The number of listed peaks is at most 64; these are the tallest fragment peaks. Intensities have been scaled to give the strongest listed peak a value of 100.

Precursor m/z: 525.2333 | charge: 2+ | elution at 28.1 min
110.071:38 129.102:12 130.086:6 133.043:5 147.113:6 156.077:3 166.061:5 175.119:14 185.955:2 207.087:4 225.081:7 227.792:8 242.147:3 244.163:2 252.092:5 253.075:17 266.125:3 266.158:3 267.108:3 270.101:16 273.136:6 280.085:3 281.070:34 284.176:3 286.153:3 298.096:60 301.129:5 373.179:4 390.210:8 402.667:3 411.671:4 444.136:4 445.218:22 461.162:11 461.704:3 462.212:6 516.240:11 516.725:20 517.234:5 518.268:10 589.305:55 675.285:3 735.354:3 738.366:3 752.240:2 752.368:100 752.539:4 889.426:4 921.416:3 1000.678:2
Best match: C[+57.0215]HYAQSQR, high
PTMs: carbamidomethylation on C1
Molecular formula: C42H64N16O14S
Precursor error: +1.1 ppm
Cleavages seen: 6 of 7
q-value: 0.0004
Protein's organism: Mus musculus
Ions assigned:
* 175.119 = y1
* 390.210 = y3
* 518.268 = y4
* 589.305 = y5
* 752.368 = y6
* 889.426 = y7
* 445.218 = y7++
* 298.096 = b2
* 461.162 = b3
* 286.153 = y2-NH3
* 373.179 = y3-NH3
* 280.085 = b2-H2O
* 133.043 = a1
* 270.101 = a2
* 273.136 = int. HY-CO
* 301.129 = int. HY
* 110.071 = H immonium

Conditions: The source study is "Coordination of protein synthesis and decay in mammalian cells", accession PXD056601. Organism of origin: Mus musculus. The digest was prepared with trypsin. The instrument in this experiment was Orbitrap Exploris 480; ions were fragmented by HCD.